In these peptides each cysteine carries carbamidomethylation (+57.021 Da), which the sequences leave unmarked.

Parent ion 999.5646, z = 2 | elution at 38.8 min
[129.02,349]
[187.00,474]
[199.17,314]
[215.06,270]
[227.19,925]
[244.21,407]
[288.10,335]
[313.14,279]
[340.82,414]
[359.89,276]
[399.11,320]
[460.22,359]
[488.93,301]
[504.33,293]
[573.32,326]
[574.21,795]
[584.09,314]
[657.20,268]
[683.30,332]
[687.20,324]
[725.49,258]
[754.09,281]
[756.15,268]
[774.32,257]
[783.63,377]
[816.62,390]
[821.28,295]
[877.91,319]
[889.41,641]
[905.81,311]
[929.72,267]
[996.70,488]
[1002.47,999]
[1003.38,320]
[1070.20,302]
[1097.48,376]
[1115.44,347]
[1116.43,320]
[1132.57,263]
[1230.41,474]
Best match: LLVDQSLNLLDSLNTALR
Match probability: 0.99
Modified residues: none | Precursor error: -0.5 ppm | Cleavages seen: 9 of 17 | Measured neutral mass: 1997.115 Da
Fragment matches:
[129.02,349] <n/a>
[187.00,474] <n/a>
[199.17,314] <a2>
[215.06,270] <n/a>
[227.19,925] <b2>
[244.21,407] <n/a>
[288.10,335] <y2>
[313.14,279] <n/a>
[340.82,414] <n/a>
[359.89,276] <n/a>
[399.11,320] <n/a>
[460.22,359] <y4>
[488.93,301] <n/a>
[504.33,293] <n/a>
[573.32,326] <n/a>
[574.21,795] <y5>
[584.09,314] <n/a>
[657.20,268] <n/a>
[683.30,332] <n/a>
[687.20,324] <y6>
[725.49,258] <n/a>
[754.09,281] <n/a>
[756.15,268] <n/a>
[774.32,257] <y7>
[783.63,377] <n/a>
[816.62,390] <n/a>
[821.28,295] <n/a>
[877.91,319] <n/a>
[889.41,641] <y8>
[905.81,311] <n/a>
[929.72,267] <n/a>
[996.70,488] <n/a>
[1002.47,999] <y9>
[1003.38,320] <y9 13C>
[1070.20,302] <n/a>
[1097.48,376] <n/a>
[1115.44,347] <y10>
[1116.43,320] <n/a>
[1132.57,263] <n/a>
[1230.41,474] <n/a>

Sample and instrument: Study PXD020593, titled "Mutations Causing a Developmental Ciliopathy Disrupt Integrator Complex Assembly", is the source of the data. The study's record names Drosophila melanogaster and Homo sapiens. Experimental condition: strain: S2. Enzymatic digestion was performed using trypsin. Instrument used: Orbitrap Fusion. Fragment m/z values are accurate only to about 0.5.